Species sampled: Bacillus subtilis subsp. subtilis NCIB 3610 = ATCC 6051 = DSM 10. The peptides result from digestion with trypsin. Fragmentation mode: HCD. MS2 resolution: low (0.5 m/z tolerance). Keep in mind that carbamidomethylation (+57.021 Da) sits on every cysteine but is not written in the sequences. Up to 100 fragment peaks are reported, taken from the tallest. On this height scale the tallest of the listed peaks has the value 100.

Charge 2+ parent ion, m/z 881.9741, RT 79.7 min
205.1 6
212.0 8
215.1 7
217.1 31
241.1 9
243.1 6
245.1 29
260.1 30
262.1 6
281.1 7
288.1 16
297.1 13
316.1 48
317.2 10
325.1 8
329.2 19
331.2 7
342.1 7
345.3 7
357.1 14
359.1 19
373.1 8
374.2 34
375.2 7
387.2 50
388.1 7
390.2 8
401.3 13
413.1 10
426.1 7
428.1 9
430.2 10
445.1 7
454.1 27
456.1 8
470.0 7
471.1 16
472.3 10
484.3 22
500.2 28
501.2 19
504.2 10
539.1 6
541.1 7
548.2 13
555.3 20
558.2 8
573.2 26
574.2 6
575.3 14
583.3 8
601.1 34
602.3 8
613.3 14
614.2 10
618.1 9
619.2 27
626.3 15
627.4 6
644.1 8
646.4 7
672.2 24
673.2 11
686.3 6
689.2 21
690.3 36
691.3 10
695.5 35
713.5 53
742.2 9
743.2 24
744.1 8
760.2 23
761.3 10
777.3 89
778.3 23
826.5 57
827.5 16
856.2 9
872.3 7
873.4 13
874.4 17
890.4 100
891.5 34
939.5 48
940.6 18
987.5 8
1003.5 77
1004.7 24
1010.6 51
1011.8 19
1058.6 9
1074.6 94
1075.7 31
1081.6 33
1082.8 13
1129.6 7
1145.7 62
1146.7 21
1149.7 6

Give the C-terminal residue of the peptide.
That is arginine (R).

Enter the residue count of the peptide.
Length: 17 residues.

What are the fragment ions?
288.1 y2 +LR
401.3 y3 +L
548.2 y4 +M[Oxidation]
619.2 y5 +A
690.3 y6 +A
777.3 y7 +S
890.4 y8 +L
1003.5 y9 +I
1074.6 y10 +A
1145.7 y11 +A
695.5 y13^2+ +PF
260.1 b3 +GMA
374.2 b4 +N
471.1 b5 +P
618.1 b6 +F
689.2 b7 +A
760.2 b8 +A
872.3 y8-H2O
357.1 b4-NH3
454.1 b5-NH3
672.2 b7-NH3
742.2 b8-H2O
601.1 b6-NH3 or y5-H2O
375.2 b4 isotope
673.2 b7-NH3 isotope
691.3 y6 isotope
761.3 b8 isotope
778.3 y7 isotope
891.5 y8 isotope
1004.7 y9 isotope
1075.7 y10 isotope
1146.7 y11 isotope

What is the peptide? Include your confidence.
  GMANPFAAILSAAM[Oxidation]LLR - 0.99

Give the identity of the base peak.
m/z 890.4: y8, the last 8 residues (LSAAMLLR), charge 1+.

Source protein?
3-isopropylmalate dehydrogenase (leuB, P05645), residues 291 to 307.

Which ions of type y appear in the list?
y2, y3, y4, y5, y6, y7, y8, y9, y10, y11 and y13.